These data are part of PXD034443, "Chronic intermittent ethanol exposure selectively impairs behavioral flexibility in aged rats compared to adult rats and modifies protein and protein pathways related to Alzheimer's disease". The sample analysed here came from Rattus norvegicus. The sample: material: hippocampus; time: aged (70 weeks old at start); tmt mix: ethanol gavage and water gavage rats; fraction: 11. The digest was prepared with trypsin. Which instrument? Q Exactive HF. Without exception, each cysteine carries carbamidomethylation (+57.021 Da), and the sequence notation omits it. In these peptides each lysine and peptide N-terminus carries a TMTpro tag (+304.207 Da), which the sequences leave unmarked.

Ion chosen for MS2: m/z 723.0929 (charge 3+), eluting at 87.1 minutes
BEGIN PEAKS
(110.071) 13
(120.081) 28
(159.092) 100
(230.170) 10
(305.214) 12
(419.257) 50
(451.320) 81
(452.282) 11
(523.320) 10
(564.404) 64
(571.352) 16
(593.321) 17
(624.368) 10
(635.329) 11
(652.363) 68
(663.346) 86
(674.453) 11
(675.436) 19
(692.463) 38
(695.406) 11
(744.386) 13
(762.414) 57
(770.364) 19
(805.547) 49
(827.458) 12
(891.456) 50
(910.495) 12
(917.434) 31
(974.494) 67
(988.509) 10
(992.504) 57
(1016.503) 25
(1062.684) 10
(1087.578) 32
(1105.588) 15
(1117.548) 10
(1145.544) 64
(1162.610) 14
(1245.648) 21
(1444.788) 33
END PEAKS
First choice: NPM(+15.99)VETLGTVLQLK, near certain
Modifications: oxidation on M3; Elemental formula: C84[13C]14H169N19[15N]4O28S; Monoisotopic mass: 2166.2579 Da; Protein: Tyrosine-protein phosphatase non-receptor type 11 (Ptpn11, P41499); Protein positions: 200-213; Species: Rattus norvegicus; Measured neutral mass: 2166.257 Da; Residues whose order the peaks leave open: P2-M3, T9-V10
Peak annotations:
  305.214 cleaved tag
  419.257 b1
  451.320 y1
  564.404 y2
  663.346 b3
  674.453 y3-H2O
  675.436 y3-NH3
  692.463 y3
  762.414 b4
  805.547 y4
  827.458 b5-CH4SO
  891.456 b5
  974.494 b6-H2O
  992.504 b6
  1062.684 y7
  1087.578 b7-H2O
  1105.588 b7
  1162.610 b8
  1245.648 b9-H2O